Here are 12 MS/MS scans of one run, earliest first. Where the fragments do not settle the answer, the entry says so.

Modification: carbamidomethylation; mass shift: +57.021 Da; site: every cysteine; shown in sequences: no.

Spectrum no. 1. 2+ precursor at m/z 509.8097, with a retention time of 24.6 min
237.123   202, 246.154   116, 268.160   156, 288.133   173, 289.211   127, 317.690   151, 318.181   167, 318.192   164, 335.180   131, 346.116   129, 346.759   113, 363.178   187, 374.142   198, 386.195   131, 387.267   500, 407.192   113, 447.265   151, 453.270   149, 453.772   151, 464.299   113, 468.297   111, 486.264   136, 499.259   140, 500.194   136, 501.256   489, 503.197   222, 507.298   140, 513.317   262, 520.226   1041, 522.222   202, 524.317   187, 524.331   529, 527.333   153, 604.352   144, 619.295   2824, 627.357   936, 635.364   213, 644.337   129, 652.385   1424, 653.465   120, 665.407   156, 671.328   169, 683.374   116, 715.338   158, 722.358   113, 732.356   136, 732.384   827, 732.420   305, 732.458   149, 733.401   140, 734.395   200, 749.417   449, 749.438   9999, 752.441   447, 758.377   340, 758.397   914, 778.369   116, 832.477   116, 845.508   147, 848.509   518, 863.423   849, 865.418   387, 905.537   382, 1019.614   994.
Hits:
* LGVPQHVLR	99%
Chemical formula: C46H79N15O11 | Error: -3.4 ppm | Share of listed intensity explained: 47% | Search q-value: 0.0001 | Peptide ends: one end was not made by the enzyme | Order not fixed by the main ion series: V7-R9
Peak identities:
y3 +VLR 387.267
y4 +H 524.331
y5 +Q 652.385
y6 +P 749.438
y7 +V 848.509
y8 +G 905.537
y8^2 453.270
y4-NH3 507.298
y5-NH3 635.364
y5-NH3^2 318.181
y6-NH3 732.420
internal PQH 363.178
y8^2 M+1 453.772

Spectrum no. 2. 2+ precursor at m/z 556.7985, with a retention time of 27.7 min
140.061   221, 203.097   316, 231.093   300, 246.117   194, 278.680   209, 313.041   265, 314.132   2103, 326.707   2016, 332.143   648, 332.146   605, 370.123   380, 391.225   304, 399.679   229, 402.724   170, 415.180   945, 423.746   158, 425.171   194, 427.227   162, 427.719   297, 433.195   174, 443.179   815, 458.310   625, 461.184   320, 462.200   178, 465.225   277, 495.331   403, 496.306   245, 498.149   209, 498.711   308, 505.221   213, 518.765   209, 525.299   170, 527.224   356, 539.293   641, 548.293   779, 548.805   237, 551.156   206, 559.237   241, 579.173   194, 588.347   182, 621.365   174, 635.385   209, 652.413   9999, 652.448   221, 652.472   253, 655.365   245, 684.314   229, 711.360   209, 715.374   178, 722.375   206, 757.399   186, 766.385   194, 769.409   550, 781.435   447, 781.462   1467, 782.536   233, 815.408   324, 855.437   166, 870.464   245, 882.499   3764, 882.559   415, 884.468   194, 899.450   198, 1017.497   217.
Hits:
* TETEPPLLGR	70%
Peak identities:
y4 458.310
y6 +PP 652.413
y6^2 326.707
y7 +E 781.462
y7^2 391.225
y8 +T 882.499
b3 +TET 332.146
b4 +E 461.184
y6-NH3 635.385
b3-H2O 314.132
b4-H2O 443.179
parent-NH3^2 548.293

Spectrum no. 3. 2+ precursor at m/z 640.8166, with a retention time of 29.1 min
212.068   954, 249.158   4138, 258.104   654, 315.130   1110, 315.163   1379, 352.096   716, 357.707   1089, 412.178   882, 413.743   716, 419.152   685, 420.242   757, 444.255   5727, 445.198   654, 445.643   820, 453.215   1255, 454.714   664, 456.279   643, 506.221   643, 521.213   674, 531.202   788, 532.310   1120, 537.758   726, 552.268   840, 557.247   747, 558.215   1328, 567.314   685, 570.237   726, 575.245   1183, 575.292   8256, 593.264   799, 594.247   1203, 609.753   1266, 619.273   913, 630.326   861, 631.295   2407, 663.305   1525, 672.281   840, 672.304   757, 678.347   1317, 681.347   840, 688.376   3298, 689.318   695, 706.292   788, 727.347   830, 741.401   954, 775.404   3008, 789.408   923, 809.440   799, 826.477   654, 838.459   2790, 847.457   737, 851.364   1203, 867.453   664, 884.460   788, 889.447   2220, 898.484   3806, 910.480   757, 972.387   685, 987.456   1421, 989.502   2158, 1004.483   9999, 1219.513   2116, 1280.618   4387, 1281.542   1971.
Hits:
* YIDNSLMPATR	99%
Chemical formula: C55H89N15O18S | Error: -3.5 ppm | Share of listed intensity explained: 47% | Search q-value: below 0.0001 | Peptide ends: one end was not made by the enzyme | Order not fixed by the main ion series: Y1-I2, P8-R11
Peak identities:
y4 444.255
y5 +M 575.292
y6 +L 688.376
y7 +S 775.404
y8 +N 889.447
y9 +D 1004.483
b4 506.221
b5 +S 593.264
b5-H2O 575.245
b6-NH3 689.318
b9-H2O 987.456
a2 249.158
parent 1280.618
internal NSL 315.163

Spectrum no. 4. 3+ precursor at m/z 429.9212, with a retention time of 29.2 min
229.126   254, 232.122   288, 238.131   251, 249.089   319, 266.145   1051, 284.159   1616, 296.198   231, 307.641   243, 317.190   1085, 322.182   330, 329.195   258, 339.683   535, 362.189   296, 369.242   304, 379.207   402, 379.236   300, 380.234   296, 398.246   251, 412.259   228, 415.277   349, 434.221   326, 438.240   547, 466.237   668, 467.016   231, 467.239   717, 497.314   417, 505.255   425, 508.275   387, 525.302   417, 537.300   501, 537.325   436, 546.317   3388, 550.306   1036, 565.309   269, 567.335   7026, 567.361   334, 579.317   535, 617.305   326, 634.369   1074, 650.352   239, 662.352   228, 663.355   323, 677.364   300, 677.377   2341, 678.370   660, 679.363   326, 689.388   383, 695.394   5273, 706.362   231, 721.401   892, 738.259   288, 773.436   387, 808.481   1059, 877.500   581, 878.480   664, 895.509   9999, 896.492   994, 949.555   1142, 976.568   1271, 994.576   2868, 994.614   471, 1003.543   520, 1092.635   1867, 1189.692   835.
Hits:
* PVPVSLQHLAAR	99%
Chemical formula: C58H98N18O15 | Error: -3.2 ppm | Share of listed intensity explained: 63% | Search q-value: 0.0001 | Order not fixed by the main ion series: P1-V2, H8-L9, A10-R12
Peak identities:
y3 +AAR 317.190
y5 +HL 567.335
y6 +Q 695.394
y7 +L 808.481
y8 +S 895.509
y9 +V 994.576
y10^2 +P 546.317
y2-NH3 229.126
y5-NH3 550.306
y6-NH3 678.370
y6-NH3^2 339.683
y8-H2O 877.500
y8-NH3 878.480
y9-H2O 976.568
internal PVS 284.159
internal VPV 296.198
internal LQH 379.207
internal SLQH 466.237
internal PVSLQ 525.302

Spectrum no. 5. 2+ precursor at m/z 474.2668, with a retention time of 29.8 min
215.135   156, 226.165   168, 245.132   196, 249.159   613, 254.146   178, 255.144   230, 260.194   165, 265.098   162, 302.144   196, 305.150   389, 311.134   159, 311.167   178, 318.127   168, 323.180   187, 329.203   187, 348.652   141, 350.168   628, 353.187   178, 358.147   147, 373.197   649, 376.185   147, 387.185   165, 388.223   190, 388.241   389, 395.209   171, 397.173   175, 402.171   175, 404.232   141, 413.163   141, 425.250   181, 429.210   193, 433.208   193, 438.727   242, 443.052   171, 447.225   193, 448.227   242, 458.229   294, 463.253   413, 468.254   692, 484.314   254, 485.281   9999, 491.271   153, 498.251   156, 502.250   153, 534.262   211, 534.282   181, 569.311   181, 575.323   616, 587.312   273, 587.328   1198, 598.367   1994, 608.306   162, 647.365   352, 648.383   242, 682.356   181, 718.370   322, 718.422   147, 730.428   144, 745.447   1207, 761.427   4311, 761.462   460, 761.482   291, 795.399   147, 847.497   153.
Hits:
* SVYIPGVGR	98%
Chemical formula: C43H70N12O12 | Error: -4.8 ppm | Share of listed intensity explained: 56% | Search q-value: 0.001 | Peptide ends: one end was not made by the enzyme | Order not fixed by the main ion series: S1-V2, G6-R9
Peak identities:
y4 388.223
y5 +P 485.281
y6 +I 598.367
y7 +Y 761.427
b3 +SVY 350.168
b4 +I 463.253
y5-NH3 468.254
internal PGVG 311.167

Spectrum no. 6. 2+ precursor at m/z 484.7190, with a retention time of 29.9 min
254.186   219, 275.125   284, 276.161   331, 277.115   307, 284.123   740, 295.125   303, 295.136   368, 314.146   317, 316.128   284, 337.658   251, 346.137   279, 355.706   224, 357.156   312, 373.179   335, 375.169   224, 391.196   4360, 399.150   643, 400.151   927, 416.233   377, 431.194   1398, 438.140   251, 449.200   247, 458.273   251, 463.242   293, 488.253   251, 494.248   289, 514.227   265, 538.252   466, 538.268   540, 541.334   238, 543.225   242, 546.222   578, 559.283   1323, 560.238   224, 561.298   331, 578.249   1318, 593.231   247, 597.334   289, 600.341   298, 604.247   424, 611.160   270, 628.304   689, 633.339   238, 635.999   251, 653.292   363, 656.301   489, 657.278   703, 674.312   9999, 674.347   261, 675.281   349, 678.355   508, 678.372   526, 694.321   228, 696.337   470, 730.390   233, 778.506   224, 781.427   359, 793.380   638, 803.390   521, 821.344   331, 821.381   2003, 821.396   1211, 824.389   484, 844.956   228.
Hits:
* KFDPADFE	95%
Chemical formula: C45H61N9O15 | Error: -5.4 ppm | Share of listed intensity explained: 59% | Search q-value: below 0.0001 | Peptide ends: one end was not made by the enzyme | Order not fixed by the main ion series: K1-D3
Peak identities:
y2 +FE 295.125
y5 +PAD 578.249
b3 +KFD 391.196
b4 +P 488.253
b5 +A 559.283
b6 +D 674.312
b6^2 337.658
b7 +F 821.381
y2-H2O 277.115
y5-H2O 560.238
b6-H2O 656.301
b6-NH3 657.278
a7 793.380
internal DPA 284.123
internal DPAD 399.150
internal FDPA 431.194

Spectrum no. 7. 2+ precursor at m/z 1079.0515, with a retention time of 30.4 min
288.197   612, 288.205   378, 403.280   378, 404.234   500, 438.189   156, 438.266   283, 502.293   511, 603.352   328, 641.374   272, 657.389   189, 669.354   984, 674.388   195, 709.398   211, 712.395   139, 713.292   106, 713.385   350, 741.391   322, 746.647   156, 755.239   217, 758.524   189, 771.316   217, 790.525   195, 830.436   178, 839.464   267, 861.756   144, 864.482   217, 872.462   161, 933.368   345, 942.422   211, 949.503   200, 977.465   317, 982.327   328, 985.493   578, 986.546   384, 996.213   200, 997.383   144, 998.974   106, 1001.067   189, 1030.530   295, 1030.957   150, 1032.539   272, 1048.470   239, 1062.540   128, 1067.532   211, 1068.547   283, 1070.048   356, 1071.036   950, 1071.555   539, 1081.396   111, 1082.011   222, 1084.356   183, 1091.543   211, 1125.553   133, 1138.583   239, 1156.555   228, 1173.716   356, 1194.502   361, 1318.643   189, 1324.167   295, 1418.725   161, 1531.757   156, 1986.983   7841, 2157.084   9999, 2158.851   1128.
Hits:
* AVPGITSNVNNGSNGTATVDLR	80%
Peak identities:
y2 +LR 288.205
y4 +VD 502.293
y5 +T 603.352
y6 +A 674.388
y13 1318.643
y15 +NV 1531.757
y20 1986.983
b5 438.266
b9 839.464
b11 +NN 1067.532
y20-NH3^2 985.493
parent-H2O^2 1070.048

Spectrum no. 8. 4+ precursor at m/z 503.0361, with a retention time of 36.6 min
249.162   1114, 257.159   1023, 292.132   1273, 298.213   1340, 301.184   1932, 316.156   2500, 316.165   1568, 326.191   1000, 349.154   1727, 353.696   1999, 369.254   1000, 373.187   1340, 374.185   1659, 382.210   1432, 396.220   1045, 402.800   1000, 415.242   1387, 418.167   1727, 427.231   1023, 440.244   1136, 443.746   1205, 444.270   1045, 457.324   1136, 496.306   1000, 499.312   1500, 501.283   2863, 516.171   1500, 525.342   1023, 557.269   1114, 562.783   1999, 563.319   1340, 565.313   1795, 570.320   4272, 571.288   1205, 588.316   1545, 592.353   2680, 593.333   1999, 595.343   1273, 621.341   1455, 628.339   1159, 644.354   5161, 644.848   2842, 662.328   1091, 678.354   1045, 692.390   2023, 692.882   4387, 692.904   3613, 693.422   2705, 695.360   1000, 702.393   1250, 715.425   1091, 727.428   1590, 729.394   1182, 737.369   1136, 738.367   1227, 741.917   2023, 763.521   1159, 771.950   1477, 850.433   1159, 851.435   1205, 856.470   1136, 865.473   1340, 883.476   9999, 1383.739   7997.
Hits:
* AILATGVPFAGKPGHGQFLK	90%
Chemical formula: C95H149N25O23 | Error: -5.2 ppm | Share of listed intensity explained: 33% | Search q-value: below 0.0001 | Peptide ends: one end was not made by the enzyme | Order not fixed by the main ion series: A1-L3, T5-G6, P8-F9, A10-K12, P13-G14, G16-K20
Peak identities:
y5 592.353
y6 +H 729.394
y8 +PG 883.476
y11^2 +AGK 570.320
y13 +PF 1383.739
y13^2 692.390
y14^2 +V 741.917
y17^2 +ATG 856.470
b3 +AIL 298.213
b4 +A 369.254
internal PFA 316.165
internal PFAG 373.187
internal PFAGK 501.283

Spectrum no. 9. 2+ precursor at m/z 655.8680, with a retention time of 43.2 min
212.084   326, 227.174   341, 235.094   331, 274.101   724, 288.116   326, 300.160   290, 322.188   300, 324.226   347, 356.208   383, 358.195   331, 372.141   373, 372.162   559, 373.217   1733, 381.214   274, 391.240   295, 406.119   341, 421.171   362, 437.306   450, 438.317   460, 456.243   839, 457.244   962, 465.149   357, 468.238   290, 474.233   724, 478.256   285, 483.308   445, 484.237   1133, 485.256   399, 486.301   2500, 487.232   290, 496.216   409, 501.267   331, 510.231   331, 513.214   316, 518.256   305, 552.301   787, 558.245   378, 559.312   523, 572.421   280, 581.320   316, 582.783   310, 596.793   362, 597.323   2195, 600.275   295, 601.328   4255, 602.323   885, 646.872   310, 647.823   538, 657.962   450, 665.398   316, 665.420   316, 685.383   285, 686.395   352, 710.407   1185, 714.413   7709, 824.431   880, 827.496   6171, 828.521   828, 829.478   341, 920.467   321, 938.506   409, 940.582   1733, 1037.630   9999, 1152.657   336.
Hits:
* TGDPILIDIPTR	99%
Chemical formula: C58H99N15O19 | Error: -2.1 ppm | Share of listed intensity explained: 68% | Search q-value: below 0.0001 | Peptide ends: one end was not made by the enzyme | Order not fixed by the main ion series: T1-G2, P10-R12
Peak identities:
y3 +PTR 373.217
y4 +I 486.301
y5 +D 601.328
y6 +I 714.413
y7 +L 827.496
y8 +I 940.582
y9 +P 1037.630
y10 +D 1152.657
b3 +TGD 274.101
b5 +PI 484.237
b6 +L 597.323
b7 +I 710.407
b9 +DI 938.506
a5 456.243
internal IL 227.174
internal PIL 324.226
internal PILIDI 665.420

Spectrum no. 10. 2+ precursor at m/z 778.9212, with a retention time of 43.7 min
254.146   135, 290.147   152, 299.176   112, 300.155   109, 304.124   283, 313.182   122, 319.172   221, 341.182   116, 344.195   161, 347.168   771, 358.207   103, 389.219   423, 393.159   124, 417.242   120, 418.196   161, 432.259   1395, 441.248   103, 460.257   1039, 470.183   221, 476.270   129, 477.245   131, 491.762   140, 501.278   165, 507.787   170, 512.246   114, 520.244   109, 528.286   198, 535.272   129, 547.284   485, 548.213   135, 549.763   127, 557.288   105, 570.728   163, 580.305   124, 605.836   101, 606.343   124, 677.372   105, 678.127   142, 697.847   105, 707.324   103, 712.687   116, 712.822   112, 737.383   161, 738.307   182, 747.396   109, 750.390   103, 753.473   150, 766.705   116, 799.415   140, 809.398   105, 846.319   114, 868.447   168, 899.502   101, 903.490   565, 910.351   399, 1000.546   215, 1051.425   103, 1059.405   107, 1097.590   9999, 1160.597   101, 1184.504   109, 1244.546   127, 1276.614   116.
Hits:
* AAFGLPPGVTVADVSR	90%
Chemical formula: C70H113N19O21 | Error: -5.1 ppm | Share of listed intensity explained: 70% | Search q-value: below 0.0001 | Peptide ends: one end was not made by the enzyme | Order not fixed by the main ion series: A1-F3, G8-V9, T10-V11, A12-R16
Peak identities:
y5 547.284
y7 +TV 747.396
y9 +GV 903.490
y10 +P 1000.546
y11 +P 1097.590
y12^2 +L 605.836
b3 +AAF 290.147
b4 +G 347.168
b5 +L 460.257
y3-NH3 344.195
y10-H2O^2 491.762
a5 432.259
internal AFGL 389.219
y12^2 M+1 606.343

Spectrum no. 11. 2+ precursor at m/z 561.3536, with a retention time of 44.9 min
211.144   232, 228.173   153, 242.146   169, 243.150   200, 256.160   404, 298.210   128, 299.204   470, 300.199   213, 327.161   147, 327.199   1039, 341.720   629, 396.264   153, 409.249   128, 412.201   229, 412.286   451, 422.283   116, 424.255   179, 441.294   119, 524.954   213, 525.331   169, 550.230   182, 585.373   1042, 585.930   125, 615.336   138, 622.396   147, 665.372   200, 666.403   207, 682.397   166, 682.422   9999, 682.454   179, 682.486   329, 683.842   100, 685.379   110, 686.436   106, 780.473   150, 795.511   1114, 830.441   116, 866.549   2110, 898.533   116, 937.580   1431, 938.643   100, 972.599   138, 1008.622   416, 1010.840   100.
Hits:
* IAAALPPLLSR	99%
Chemical formula: C52H92N14O13 | Error: -3.7 ppm | Share of listed intensity explained: 75% | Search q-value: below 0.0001 | Peptide ends: one end was not made by the enzyme | Order not fixed by the main ion series: P7-R11
Peak identities:
y5 585.373
y6 +P 682.422
y6^2 341.720
y7 +L 795.511
y8 +A 866.549
y9 +A 937.580
y10 +A 1008.622
b4 327.199
b5-H2O 422.283
a3 228.173
internal LP 211.144

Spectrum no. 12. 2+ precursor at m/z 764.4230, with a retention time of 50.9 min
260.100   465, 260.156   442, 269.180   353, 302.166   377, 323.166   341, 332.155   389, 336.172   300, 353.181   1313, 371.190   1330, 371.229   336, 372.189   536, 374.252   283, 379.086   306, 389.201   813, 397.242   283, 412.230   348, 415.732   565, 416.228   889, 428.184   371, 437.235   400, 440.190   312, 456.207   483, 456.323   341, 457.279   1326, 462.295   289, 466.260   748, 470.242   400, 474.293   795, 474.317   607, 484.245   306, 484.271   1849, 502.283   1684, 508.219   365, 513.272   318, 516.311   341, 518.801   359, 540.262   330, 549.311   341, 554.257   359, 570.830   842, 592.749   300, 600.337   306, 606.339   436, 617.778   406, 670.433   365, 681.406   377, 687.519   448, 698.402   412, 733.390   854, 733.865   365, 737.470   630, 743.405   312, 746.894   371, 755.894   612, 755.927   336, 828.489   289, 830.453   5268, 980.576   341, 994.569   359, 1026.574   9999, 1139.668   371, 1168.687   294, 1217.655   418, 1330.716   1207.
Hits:
* TLSSLPVPPSLFNR	40%
* TISSLPVPPSLFNR	40%
Peak identities (best match):
y4 549.311
y6 +PS 733.390
y7 +P 830.453
y7^2 415.732
y9 +PV 1026.574
y10 +L 1139.668
b3 +TLS 302.166
b4 +S 389.201
b5 +L 502.283
b7 +PV 698.402
b4-H2O 371.190
b5-H2O 484.271
a5 474.293
parent-NH3^2 755.927
internal SLPV 397.242

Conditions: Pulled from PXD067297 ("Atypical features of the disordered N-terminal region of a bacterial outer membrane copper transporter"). Sampled organism(s): Caulobacter vibrioides NA1000. Sample conditions: strain: NA1000; medium: PYE. Protease: trypsin. What were the spectra measured on? timsTOF Pro.